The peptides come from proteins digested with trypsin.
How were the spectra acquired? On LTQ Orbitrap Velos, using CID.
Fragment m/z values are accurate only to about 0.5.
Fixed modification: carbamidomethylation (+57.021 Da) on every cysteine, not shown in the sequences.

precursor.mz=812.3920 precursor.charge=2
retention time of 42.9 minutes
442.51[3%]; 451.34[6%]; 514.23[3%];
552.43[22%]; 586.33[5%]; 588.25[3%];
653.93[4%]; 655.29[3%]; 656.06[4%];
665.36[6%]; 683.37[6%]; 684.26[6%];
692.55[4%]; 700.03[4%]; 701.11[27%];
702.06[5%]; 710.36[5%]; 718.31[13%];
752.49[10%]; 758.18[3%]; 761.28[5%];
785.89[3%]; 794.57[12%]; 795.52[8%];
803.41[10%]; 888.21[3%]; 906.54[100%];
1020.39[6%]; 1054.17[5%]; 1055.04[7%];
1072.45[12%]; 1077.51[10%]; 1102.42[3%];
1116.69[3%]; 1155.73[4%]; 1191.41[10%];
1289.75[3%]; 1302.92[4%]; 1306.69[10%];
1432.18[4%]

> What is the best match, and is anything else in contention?
1. GFIDNGNPGSITFER (prob. 99%)

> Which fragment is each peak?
{"906.54": "y8", "701.11": "b7-NH3 or y13-H2O++", "552.43": "y4", "718.31": "b7", "1072.45": "b11", "803.41": "prec-H2O++", "752.49": "y6", "1306.69": "y12", "1191.41": "y11", "1077.51": "y10", "451.34": "y3", "665.36": "y5", "1020.39": "y9", "710.36": "y13++", "586.33": "b6-H2O", "653.93": "y12++", "1155.73": "b12-H2O"}

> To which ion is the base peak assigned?
The ion y8 accounts for m/z 906.54: the last 8 residues (PGSITFER), charge 1+.